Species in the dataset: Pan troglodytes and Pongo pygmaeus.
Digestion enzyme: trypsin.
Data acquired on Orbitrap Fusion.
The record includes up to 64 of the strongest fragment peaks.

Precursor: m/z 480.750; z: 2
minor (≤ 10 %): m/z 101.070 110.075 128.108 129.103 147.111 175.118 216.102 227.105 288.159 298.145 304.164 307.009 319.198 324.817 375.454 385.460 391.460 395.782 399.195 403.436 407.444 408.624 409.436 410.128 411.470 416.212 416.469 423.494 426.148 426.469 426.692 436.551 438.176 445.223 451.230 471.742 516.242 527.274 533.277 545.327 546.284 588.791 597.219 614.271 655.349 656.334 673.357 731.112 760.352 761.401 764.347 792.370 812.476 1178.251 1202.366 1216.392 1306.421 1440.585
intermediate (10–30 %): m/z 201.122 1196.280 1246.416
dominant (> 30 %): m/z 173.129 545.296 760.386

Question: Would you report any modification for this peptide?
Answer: No, none to report.

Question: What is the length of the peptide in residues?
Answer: The peptide has 9 residues.

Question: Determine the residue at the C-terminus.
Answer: K, lysine.

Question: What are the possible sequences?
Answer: TVSQPEATK (very strong, 98%)

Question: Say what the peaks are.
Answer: imm(Q) (101.07) | y1-H2O (129.10) | y1 (147.11) | a2 (173.13) | b2 (201.12) | PE internal (227.11) | b3 (288.16) | y3 (319.20) | b4-NH3 (399.20) | b4 (416.21) | prec-H2O++ (471.74) | y5-H2O (527.27) | y5 (545.30) | y6-H2O (655.35) | y6-NH3 (656.33) | y6 (673.36) | y7 (760.39)

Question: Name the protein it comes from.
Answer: Lactotransferrin (CK820_G0005229, A0A2J8PAE9, Pan troglodytes), residues 41 to 49 (shared; other genes: 1).

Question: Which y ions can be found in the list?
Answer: y1, y3, y5, y6 and y7.

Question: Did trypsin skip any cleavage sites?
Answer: No, none.

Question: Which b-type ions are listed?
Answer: b2, b3 and b4.